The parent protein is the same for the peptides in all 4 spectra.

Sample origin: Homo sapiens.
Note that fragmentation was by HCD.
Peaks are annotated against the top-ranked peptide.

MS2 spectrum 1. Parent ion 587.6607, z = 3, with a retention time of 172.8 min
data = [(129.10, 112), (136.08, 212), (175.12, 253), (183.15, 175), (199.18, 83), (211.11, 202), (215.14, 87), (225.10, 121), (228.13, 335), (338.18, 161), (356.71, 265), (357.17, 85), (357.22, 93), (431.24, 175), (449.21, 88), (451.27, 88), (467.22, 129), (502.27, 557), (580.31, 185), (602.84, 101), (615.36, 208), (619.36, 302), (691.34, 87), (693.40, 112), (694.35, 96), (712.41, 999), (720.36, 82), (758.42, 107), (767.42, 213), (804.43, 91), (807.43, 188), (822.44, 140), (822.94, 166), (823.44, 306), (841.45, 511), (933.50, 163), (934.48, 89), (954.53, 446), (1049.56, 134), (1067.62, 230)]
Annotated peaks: 175.12 -> y1 | 431.24 -> y4 | 502.27 -> y5 | 615.36 -> y6 | 712.41 -> y7 | 356.71 -> y7 2+ | 841.45 -> y8 | 954.53 -> y9 | 1067.62 -> y10 | 602.84 -> y11 2+ | 767.42 -> y14 2+ | 228.13 -> b2 | 694.35 -> b6 | 807.43 -> b7 | 1049.56 -> b9 | 823.44 -> y8-H2O | 822.44 -> y15-H2O 2+ | 822.94 -> y15-NH3 2+ | 211.11 -> b2-NH3 | 225.10 -> int(SH) | 338.18 -> int(ISH) | 451.27 -> int(ISHL) | 467.22 -> int(EISH)
Peptide: VQEISHLIEPLANAAR
Reliability: 99%

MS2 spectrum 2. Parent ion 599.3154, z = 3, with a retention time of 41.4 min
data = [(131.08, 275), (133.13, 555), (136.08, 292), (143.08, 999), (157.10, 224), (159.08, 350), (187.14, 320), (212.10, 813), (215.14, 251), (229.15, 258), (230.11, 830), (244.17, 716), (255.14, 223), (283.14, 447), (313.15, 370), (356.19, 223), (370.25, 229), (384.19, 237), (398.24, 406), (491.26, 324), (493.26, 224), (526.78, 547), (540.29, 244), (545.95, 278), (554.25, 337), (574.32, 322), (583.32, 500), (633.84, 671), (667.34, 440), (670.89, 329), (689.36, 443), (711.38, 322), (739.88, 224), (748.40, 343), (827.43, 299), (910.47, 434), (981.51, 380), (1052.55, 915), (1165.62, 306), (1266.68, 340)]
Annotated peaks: 244.17 -> y2 | 574.32 -> y6 | 711.38 -> y7 | 356.19 -> y7 2+ | 910.47 -> y9 | 981.51 -> y10 | 491.26 -> y10 2+ | 1052.55 -> y11 | 526.78 -> y11 2+ | 1165.62 -> y12 | 583.32 -> y12 2+ | 1266.68 -> y13 | 633.84 -> y13 2+ | 748.40 -> y15 2+ | 827.43 -> y17 2+ | 143.08 -> b2 | 230.11 -> b3 | 689.36 -> y14-NH3 2+ | 739.88 -> y15-NH3 2+ | 212.10 -> b3-H2O | 283.14 -> b4-H2O | 384.19 -> b5-H2O | 131.08 -> int(AS-CO) | 159.08 -> int(AS) | 187.14 -> int(TI-CO) | 215.14 -> int(TI)
Peptide: AASATQTIAAAQHAASTPK
Reliability: 99%

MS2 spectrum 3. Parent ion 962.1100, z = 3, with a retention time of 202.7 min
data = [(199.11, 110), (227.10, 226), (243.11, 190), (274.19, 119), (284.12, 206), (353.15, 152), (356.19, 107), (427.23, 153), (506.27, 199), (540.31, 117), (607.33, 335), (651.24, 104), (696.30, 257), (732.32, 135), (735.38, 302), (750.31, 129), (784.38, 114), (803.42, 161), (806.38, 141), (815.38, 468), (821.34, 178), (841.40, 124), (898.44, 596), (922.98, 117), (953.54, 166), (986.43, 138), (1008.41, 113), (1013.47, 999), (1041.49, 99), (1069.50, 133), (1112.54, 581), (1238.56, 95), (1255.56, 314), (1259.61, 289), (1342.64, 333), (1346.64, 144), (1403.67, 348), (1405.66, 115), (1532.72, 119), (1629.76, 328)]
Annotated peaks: 274.19 -> y2 | 506.27 -> y4 | 607.33 -> y5 | 735.38 -> y6 | 898.44 -> y7 | 1013.47 -> y8 | 1112.54 -> y9 | 1259.61 -> y10 | 1346.64 -> y11 | 1403.67 -> y12 | 1532.72 -> y13 | 1629.76 -> y14 | 815.38 -> y14 2+ | 427.23 -> b4 | 540.31 -> b5 | 784.38 -> b7 | 841.40 -> b8 | 1069.50 -> b10 | 1255.56 -> b12 | 806.38 -> y14-H2O 2+ | 199.11 -> int(EP-CO) | 227.10 -> int(EP) | 243.11 -> int(NQ) | 284.12 -> int(EGP) | 356.19 -> int(INQ)
Peptide: AINQLDEGPMGEPEGSFVDYQTTMVR
Reliability: 99%

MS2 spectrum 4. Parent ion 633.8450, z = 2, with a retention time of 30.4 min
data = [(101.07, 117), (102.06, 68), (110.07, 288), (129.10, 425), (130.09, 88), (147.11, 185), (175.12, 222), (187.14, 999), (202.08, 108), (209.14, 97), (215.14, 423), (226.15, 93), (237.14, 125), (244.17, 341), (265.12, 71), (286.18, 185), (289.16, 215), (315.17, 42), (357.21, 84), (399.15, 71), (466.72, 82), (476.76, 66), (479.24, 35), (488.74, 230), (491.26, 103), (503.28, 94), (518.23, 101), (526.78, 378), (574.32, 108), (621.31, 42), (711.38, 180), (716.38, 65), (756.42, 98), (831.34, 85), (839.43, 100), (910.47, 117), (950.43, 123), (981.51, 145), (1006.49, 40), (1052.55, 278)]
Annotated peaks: 147.11 -> y1 | 244.17 -> y2 | 503.28 -> y5 | 574.32 -> y6 | 711.38 -> y7 | 839.43 -> y8 | 910.47 -> y9 | 981.51 -> y10 | 491.26 -> y10 2+ | 1052.55 -> y11 | 526.78 -> y11 2+ | 215.14 -> b2 | 286.18 -> b3 | 357.21 -> b4 | 129.10 -> y1-H2O | 130.09 -> y1-NH3 | 226.15 -> y2-H2O | 1006.49 -> b11-NH3 | 187.14 -> a2 | 101.07 -> imm. Q | 110.07 -> imm. H
Peptide: TIAAAQHAASTPK
Reliability: 99%

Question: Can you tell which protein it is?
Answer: Talin-1 (TLN1, Q9Y490).